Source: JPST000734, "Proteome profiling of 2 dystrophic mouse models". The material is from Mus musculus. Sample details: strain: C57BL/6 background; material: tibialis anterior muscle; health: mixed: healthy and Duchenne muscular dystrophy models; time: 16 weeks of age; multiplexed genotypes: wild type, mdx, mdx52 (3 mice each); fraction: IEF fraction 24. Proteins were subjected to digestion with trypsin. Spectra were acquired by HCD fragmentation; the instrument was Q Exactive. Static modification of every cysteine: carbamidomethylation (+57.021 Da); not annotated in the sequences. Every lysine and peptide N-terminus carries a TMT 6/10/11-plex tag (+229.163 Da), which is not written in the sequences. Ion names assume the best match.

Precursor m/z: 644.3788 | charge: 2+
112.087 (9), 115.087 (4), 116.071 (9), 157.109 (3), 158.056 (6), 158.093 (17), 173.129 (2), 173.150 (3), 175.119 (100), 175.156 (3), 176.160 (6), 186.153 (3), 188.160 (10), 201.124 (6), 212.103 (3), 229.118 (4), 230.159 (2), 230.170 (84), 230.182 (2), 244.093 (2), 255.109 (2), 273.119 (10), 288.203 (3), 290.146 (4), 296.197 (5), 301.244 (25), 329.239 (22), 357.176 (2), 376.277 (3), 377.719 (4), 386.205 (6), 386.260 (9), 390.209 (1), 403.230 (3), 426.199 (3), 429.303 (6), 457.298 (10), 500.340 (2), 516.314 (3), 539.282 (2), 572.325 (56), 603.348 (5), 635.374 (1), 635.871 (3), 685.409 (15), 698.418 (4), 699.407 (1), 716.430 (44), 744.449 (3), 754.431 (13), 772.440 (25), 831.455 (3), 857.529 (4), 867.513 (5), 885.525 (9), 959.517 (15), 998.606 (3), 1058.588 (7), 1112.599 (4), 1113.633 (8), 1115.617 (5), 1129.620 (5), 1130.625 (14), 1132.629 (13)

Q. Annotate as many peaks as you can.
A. y1 +R 175.119 | y2 +D 290.146 | y3 +L 403.230 | y4 +L 516.314 | y5 +S 603.348 | y6 +L 716.430 | y7 +D 831.455 | y9 +GA 959.517 | b1 +V 329.239 | b2 +G 386.260 | b3 +A 457.298 | b4 +D 572.325 | b5 +L 685.409 | b6 +S 772.440 | b7 +L 885.525 | b8 +L 998.606 | b9 +D 1113.633 | y1-H2O 157.109 | y1-NH3 158.093 | y2-NH3 273.119 | y3-NH3 386.205 | y6-H2O 698.418 | y6-NH3 699.407 | b6-H2O 754.431 | b7-H2O 867.513 | a1 301.244 | a3 429.303 | a6 744.449 | a7 857.529 | precursor-H2O++ 635.374 | internal LS-CO 173.129 | internal LS 201.124 | internal DL 229.118 | internal GAD 244.093 | internal GADL 357.176 | R-NH3 immonium 112.087 | whole tag 230.170

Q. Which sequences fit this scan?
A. VGADLSLLDR 0.99

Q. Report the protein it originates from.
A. Nuclear factor NF-kappa-B p105 subunit (Nfkb1, P25799), residues 600 to 609.

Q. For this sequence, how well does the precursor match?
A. Error in ppm: +2.6 (calculated m/z 644.3771).

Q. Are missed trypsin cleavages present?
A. Zero.

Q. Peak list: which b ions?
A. b1, b2, b3, b4, b5, b6, b7, b8 and b9.